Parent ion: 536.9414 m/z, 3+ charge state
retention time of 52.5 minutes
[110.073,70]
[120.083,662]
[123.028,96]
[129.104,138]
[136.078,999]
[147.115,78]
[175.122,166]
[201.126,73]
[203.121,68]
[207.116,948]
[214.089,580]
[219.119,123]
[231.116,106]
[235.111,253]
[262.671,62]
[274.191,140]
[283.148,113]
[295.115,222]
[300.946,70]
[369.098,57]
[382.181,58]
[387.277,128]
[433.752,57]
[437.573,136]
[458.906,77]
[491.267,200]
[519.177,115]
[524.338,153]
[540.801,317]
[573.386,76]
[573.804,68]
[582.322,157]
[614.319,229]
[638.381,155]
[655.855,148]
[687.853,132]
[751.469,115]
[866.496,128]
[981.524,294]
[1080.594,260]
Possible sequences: {"AYFM(+15.99)VDDLNHLVR": "confident"}
PTMs: oxidation on M4
Backbone bonds with an ion: 11 of 12
Fragment matches: y1+ at 175.122 | y2+ at 274.191 | y3+ at 387.277 | y4+ at 524.338 | y4++ at 262.671 | y5+ at 638.381 | y6+ at 751.469 | y7+ at 866.496 | y7++ at 433.752 | y8+ at 981.524 | y8++ at 491.267 | y9+ at 1080.594 | y9++ at 540.801 | y10++ at 614.319 | y11++ at 687.853 | y11+++ at 458.906 | b2+ at 235.111 | b3+ at 382.181 | y10-CH4SO++ at 582.322 | y11-CH4SO++ at 655.855 | a2+ at 207.116 | FM(+15.99) internal at 295.115 | imm(H) at 110.073 | imm(F) at 120.083 | imm(Y) at 136.078

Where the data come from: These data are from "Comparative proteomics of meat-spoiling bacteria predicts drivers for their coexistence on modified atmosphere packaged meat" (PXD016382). Sample conditions: material: bacterial cells; medium: meat simulation medium; time: exponential growth phase. The peptides result from digestion with trypsin. Mass spectrometer: Q Exactive HF-X. Fragmentation method: HCD.